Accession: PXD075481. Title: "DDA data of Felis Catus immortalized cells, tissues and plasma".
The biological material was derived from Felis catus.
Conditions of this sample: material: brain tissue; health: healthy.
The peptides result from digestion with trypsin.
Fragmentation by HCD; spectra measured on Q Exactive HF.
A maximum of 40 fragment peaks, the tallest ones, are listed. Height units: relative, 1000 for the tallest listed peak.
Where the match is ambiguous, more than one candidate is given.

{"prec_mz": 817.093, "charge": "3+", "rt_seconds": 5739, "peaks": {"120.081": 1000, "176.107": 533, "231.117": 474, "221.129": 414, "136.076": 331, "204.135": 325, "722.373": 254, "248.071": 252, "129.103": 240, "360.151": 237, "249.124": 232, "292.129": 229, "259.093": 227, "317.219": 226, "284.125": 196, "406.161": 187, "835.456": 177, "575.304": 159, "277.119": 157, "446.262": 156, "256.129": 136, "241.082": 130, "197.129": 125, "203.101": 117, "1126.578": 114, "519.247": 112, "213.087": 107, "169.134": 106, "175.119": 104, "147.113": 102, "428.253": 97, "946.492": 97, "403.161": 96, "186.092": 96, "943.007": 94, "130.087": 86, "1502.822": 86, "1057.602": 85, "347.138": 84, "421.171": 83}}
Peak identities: 120.081 (immonium F) | 175.119 (y1) | 248.071 (b2) | 284.125 (int(PAD)) | 347.138 (b3) | 943.007 (y18^2) | 1057.602 (y10) | 1502.822 (y14)
Top hit: SC(cam)VFAPADVTSEKDVQAALTLAR
P(correct): 90%
Modifications: carbamidomethylation on C2 | Molecular formula: C105H173N29O36S | Monoisotopic mass: 2448.2319 Da | Explained intensity: 24% | Bond coverage: 6 of 22 | From protein: Ketoreductase domain-containing protein (HSD17B10, A0ABI7W894) | Position in protein: 57-79 | Taxon: Felis catus
Looks chimeric with: FTEEYQLFEELGK (2+), giving 147.113 (y1) | 204.135 (y2) | 249.124 (b2) | 317.219 (y3) | 446.262 (y4) | 575.304 (y5) | 722.373 (y6) | 835.456 (y7) | 1126.578 (y9)